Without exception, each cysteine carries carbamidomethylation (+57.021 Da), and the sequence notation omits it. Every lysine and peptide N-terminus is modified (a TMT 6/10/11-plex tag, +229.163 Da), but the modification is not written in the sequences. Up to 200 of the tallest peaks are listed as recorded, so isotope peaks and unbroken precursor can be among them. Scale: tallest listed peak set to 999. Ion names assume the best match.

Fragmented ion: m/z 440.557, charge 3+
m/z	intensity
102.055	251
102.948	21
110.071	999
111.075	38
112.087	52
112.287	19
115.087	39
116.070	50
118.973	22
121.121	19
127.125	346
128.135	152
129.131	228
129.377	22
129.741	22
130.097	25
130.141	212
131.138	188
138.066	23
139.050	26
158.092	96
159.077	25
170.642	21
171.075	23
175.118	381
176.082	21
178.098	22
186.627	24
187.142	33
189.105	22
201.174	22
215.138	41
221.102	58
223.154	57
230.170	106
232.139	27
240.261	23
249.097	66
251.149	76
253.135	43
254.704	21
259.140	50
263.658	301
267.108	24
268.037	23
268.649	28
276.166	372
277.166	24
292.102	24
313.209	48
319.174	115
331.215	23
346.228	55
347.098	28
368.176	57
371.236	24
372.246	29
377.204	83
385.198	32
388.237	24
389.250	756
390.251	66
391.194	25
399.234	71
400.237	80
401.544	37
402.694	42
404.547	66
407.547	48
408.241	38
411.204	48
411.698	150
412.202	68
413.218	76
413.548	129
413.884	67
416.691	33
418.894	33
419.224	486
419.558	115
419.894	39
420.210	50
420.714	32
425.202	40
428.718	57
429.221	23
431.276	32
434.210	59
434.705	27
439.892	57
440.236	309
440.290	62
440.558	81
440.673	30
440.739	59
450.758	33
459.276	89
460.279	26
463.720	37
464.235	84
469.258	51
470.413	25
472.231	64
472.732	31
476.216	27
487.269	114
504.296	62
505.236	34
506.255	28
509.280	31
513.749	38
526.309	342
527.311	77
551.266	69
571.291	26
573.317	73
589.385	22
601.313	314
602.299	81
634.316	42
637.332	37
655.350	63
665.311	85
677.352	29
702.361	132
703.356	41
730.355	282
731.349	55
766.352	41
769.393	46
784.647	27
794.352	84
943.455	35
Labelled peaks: 175.118 = y(1), 276.166 = y(2), 389.250 = y(3), 526.309 = y(4), 263.658 = y(4)^2+, 655.350 = y(5), 769.393 = y(6), 385.198 = y(6)^2+, 428.718 = y(7)^2+, 943.455 = y(8), 472.231 = y(8)^2+, 377.204 = b(1), 464.235 = b(2), 551.266 = b(3), 665.311 = b(4), 794.352 = b(5), 158.092 = y(1)-17, 259.140 = y(2)-17, 371.236 = y(3)-18, 509.280 = y(4)-17, 319.174 = y(5)-18^2+, 463.720 = y(8)-17^2+, 400.237 = b(2)-64, 487.269 = b(3)-64, 601.313 = b(4)-64, 730.355 = b(5)-64, 513.749 = b(7)-18^2+, 419.224 = prec-64^3+, 440.558 = prec^3+, 187.142 = int(LT-28), 215.138 = int(LT), 223.154 = int(HL-28), 249.097 = int(EH-18), 251.149 = int(HL), 267.108 = int(EH), 102.055 = imm E, 110.071 = imm H, 112.087 = imm R-17, 230.170 = whole tag, 127.125 = tag reporter, 128.135 = tag reporter, 129.131 = tag reporter, 130.141 = tag reporter, 131.138 = tag reporter, 111.075 = imm H iso1, 390.251 = y(3) iso1, 419.558 = prec-64^3+ iso1, 419.894 = prec-64^3+ iso2, 429.221 = y(7)^2+ iso1, 472.732 = y(8)^2+ iso1, 527.311 = y(4) iso1
Match: M[+15.9949]SSNEHLTR (prob. 99%)
Matched intensity: 68%; Bonds covered: 8 of 8; Protein match: Coiled-coil-helix-coiled-coil-helix domain containing 3 (CHCHD3, A0A8V0XGC0); Location: 105-113; Taxon: Gallus gallus; Observed mass: 1318.649 Da

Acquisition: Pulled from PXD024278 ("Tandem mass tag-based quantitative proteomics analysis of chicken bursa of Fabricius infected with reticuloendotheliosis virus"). The sample analysed here came from Gallus gallus. The study examines how reticuloendotheliosis virus infection changes the proteome of the chicken bursa of Fabricius over time. Uninfected control chickens were compared with chickens 7, 14, 21 and 28 days after intraperitoneal infection, three chickens per group, using TMT labelling with all groups pooled in each multiplexed set. The sample: strain: specific-pathogen-free chicken; material: bursa of Fabricius; fraction: 5. The proteins were cleaved with trypsin. Acquisition details: instrument Q Exactive Plus, fragmentation HCD.